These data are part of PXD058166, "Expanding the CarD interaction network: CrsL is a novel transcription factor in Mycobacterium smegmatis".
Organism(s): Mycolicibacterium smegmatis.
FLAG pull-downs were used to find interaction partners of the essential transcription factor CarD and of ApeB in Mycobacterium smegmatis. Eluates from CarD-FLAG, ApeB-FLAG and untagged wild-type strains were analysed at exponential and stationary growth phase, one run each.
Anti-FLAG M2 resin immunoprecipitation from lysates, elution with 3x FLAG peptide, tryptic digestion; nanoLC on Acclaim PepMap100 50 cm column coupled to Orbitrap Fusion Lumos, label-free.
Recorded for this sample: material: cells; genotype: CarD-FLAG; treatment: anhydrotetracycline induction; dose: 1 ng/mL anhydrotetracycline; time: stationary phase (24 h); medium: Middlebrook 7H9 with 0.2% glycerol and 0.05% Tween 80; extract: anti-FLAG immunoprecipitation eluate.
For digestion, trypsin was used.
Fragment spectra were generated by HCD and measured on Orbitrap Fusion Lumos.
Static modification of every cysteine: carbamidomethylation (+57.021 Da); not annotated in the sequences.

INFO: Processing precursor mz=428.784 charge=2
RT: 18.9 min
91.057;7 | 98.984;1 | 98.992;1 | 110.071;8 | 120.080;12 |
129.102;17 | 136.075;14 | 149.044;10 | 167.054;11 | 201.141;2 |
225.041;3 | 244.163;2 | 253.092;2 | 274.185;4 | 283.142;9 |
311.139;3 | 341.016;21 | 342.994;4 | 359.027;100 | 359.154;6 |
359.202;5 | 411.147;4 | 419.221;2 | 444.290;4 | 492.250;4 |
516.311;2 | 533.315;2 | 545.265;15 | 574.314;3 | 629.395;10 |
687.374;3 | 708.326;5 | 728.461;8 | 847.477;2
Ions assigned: 274.185 is y2; 516.311 is y4; 629.395 is y5; 728.461 is y6
Leading candidate: KVLLEVR
Probability correct: 0.90
PTMs: none; Chemical formula: C39H73N11O10; Intensity explained: 8%; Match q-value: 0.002; Observed mass: 855.553 Da; Order taken from the database: L4-E5, V6-R7